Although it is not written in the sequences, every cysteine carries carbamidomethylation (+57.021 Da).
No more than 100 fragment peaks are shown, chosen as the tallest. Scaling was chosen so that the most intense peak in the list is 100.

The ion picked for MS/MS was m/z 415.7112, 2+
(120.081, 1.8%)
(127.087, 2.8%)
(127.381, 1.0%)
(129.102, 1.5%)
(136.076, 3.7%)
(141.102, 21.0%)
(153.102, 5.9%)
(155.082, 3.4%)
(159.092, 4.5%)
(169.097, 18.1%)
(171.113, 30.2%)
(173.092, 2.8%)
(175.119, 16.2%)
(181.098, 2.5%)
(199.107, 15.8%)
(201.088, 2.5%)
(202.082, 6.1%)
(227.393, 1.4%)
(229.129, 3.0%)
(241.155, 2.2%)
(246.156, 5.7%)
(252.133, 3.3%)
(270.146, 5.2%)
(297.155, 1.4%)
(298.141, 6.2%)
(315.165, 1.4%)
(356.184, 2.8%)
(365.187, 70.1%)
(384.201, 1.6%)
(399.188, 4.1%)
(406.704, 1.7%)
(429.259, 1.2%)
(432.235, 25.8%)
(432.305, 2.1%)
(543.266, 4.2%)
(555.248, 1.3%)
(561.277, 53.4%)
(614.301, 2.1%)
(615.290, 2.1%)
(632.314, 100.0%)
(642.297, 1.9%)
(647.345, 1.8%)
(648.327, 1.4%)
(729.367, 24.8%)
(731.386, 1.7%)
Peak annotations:
int(PA-CO): 141.10
imm(W): 159.09
int(PA): 169.10
a2+: 171.11
int(AE-CO): 173.09
y1+: 175.12
b2-H2O+: 181.10
b2+: 199.11
int(AE): 201.09
y2-NH3+: 229.13
y2+: 246.16
b3-H2O+: 252.13
b3+: 270.15
int(PAE): 298.14
y6-H2O++: 356.18
y6++: 365.19
b4+: 399.19
precursor-H2O++: 406.70
y3+: 432.24
y4-H2O+: 543.27
y4+: 561.28
y5-H2O+: 614.30
y5-NH3+: 615.29
y5+: 632.31
y6+: 729.37
Best candidate: TPAEWAR, high
Modifications: none
Elemental formula: C37H55N11O11
Neutral mass: 829.408 Da
Termini: one end was not made by the enzyme
Residues the ladder does not order: none

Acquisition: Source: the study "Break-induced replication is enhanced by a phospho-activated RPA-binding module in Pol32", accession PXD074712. The study covers Escherichia coli and Saccharomyces cerevisiae. The sample: material: recombinant Trx-Pol32 RBM (aa 248-264) fusion protein expressed in E. coli; treatment: in vitro kinase reaction with TAP-tagged Rim11. The digest was prepared with trypsin. Acquired on Orbitrap Exploris 480 with HCD.